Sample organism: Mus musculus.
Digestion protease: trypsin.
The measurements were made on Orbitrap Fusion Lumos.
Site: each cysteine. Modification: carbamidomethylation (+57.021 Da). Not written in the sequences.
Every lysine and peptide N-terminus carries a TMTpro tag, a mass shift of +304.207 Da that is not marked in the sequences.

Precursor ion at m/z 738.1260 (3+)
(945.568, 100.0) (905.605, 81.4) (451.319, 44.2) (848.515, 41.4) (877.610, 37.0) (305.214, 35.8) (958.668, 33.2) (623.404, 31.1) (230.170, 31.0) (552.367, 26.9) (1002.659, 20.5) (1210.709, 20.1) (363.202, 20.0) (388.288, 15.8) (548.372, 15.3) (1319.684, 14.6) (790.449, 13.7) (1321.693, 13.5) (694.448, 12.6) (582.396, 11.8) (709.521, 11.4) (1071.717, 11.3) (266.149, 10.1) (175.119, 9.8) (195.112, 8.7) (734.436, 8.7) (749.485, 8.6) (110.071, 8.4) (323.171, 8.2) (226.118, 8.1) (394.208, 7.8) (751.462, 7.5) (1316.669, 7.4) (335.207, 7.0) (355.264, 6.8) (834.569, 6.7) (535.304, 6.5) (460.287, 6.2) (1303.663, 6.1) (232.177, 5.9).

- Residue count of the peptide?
  Number of residues: 13.

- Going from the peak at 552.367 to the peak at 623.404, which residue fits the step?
  With a residue mass of 71.037, alanine (A) matches the gap of 71.037.

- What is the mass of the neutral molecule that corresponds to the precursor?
  The calculation (m/z − 1.00728) × 3 returns 2211.356 Da.

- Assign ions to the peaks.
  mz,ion
451.319,y1+ +K
552.367,y2+ +T
623.404,y3+ +A
751.462,y4+ +Q
848.515,y5+ +P
945.568,y6+ +P
1210.709,y9+ +PPA
834.569,b2+ +KP
905.605,b3+ +A
1002.659,b4+ +P
734.436,y4-NH3+
709.521,a1+
877.610,a3+
195.112,PP internal
226.118,PQ internal
266.149,PAP internal
323.171,PPQ internal
363.202,PAPP internal
394.208,APPQ internal
305.214,intact tag

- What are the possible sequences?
  #1 KPAPPPAPPQATK 99%

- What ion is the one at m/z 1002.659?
  The m/z 1002.659 peak is b4+, meaning the first 4 residues (KPAP), charge 1+.